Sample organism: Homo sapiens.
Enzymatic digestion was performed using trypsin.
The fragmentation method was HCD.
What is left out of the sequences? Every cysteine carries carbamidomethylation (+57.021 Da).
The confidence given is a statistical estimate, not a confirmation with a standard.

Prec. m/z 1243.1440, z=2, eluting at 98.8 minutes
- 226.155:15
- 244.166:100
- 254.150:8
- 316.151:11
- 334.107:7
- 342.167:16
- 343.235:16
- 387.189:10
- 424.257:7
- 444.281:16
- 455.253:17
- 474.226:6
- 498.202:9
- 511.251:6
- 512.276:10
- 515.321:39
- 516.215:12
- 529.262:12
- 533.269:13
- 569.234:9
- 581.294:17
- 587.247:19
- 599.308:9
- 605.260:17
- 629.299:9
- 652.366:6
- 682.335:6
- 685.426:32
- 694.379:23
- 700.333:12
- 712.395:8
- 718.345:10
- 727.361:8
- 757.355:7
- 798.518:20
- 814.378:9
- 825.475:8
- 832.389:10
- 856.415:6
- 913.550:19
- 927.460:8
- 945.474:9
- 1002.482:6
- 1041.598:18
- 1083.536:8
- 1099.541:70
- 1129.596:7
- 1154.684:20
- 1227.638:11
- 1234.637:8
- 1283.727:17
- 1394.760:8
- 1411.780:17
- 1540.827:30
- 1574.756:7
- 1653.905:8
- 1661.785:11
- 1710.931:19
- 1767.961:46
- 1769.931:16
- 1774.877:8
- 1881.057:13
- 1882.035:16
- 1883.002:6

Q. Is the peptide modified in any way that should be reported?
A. No modification to report.

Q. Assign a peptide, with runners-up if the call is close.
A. ASLDSMLGGLEQELQDLGIATVPK - 0.99

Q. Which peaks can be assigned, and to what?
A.
m/z 244.166: y2
m/z 1767.961: y17
m/z 515.321: y5
m/z 685.426: y7
m/z 1540.827: y14
m/z 1154.684: y11
m/z 798.518: y8
m/z 1710.931: y16
m/z 587.247: b6-H2O
m/z 1041.598: y10
m/z 1411.780: y13
m/z 1283.727: y12
m/z 605.260: b6
m/z 343.235: y3
m/z 444.281: y4
m/z 226.155: y2-H2O
m/z 1881.057: y18
m/z 700.333: b7-H2O
m/z 316.151: internal SLD
m/z 387.189: b4
m/z 718.345: b7
m/z 832.389: b9
m/z 814.378: b9-H2O
m/z 945.474: b10
m/z 1394.760: y13-NH3
m/z 1234.637: precursor-NH3++
m/z 927.460: b10-H2O
m/z 1653.905: y15
m/z 254.150: b3-H2O
m/z 334.107: internal DSM
m/z 757.355: b8-H2O
m/z 474.226: b5

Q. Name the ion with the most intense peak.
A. Peak m/z 244.166 -> y2: the last 2 residues (PK), charge 1+.